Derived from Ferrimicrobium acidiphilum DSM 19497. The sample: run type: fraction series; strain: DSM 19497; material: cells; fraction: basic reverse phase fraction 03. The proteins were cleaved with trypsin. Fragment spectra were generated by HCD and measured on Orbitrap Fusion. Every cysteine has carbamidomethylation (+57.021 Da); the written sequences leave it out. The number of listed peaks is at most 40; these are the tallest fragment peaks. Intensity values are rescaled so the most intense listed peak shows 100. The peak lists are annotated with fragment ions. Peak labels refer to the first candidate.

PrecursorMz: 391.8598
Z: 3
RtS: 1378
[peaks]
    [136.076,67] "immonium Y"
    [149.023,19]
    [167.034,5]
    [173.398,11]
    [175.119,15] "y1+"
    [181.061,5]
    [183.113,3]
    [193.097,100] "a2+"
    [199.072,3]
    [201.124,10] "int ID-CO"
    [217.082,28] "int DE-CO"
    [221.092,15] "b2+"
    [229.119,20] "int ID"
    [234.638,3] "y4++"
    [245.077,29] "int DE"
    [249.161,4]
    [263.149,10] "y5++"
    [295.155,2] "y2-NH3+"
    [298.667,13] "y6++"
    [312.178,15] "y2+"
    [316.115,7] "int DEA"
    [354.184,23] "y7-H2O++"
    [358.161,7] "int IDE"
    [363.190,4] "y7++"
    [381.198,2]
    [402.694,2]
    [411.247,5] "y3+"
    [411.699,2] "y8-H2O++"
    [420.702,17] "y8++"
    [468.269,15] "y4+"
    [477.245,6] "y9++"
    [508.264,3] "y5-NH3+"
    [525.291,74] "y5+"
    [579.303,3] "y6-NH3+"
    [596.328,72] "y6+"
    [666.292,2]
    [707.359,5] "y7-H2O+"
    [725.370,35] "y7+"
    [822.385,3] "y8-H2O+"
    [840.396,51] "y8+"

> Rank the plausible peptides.
GYIDEAGGVHR
Chance of being right: 0.99

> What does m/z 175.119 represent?
m/z: 175.119 | Ion: y1+ | Description: the last residue (R), charge 1+

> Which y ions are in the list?
y1, y2, y3, y4, y5, y6, y7, y8 and y9.

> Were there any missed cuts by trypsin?
Missed sites: 0.